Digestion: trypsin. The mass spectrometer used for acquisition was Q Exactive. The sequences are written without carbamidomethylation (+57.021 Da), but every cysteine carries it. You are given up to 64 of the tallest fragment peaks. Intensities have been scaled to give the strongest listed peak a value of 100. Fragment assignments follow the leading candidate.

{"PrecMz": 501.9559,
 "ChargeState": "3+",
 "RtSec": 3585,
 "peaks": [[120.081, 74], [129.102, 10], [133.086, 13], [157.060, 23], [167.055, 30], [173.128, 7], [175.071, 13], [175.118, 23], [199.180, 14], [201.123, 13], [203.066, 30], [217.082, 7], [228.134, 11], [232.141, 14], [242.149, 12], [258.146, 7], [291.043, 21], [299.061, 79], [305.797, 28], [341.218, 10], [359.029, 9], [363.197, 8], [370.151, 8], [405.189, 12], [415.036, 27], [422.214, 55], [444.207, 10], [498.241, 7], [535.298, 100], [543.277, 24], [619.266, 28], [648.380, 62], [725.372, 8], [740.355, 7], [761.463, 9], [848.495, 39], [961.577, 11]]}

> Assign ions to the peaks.
173.128 internal IS-CO | 175.071 a2+ | 175.118 y1+ | 201.123 internal IS | 203.066 b2+ | 228.134 internal GAV | 232.141 y2+ | 242.149 internal LGA | 341.218 internal LGAV | 405.189 y3-NH3+ | 422.214 y3+ | 444.207 b5+ | 535.298 y4+ | 543.277 b6+ | 648.380 y5+ | 761.463 y6+ | 848.495 y7+ | 961.577 y8+

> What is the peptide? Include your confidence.
SDLGAVISLLLW(kyn)GR
Probability correct: 0.90
Alternative assignments: -

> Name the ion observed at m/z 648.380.
m/z 648.380 is due to y5+, that is, the last 5 residues (LLWGR), charge 1+.

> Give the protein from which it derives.
Haptoglobin-related protein (HPR, P00739), residues 2 to 15.